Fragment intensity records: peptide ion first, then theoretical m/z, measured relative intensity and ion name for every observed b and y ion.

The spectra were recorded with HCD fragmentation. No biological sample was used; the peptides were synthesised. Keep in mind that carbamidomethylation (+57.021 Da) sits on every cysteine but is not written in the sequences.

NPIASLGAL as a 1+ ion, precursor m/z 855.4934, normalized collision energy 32
132.102	30	y1
212.103	330	b2
260.160	30	y3
325.187	999	b3
373.245	60	y4
396.224	509	b4
483.256	260	b5
653.362	120	b7
724.399	50	b8
741.451	50	y8

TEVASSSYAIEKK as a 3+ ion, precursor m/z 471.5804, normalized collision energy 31
147.113	130	y1
231.098	999	b2
259.171	30	y4^2
275.208	360	y2
294.689	50	y5^2
330.166	110	b3
376.221	50	y6^2
401.203	50	b4
404.250	220	y3
419.737	70	y7^2
463.253	170	y8^2
488.235	30	b5
506.769	370	y9^2
517.334	310	y4
542.288	410	y10^2
588.372	509	y5
591.822	240	y11^2
656.343	20	y12^2
751.435	310	y6
838.467	330	y7
925.499	320	y8
1012.531	559	y9
1083.568	250	y10

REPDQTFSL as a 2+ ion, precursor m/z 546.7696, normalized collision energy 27
132.102	240	y1
219.134	999	y2
286.151	90	b2
313.648	40	b5^2
364.172	160	b6^2
366.202	80	y3
437.706	50	b7^2
467.250	30	y4
481.222	320	b8^2
498.231	110	b4
626.289	200	b5
710.336	60	y6
727.337	430	b6
807.388	20	y7
874.405	519	b7
961.437	150	b8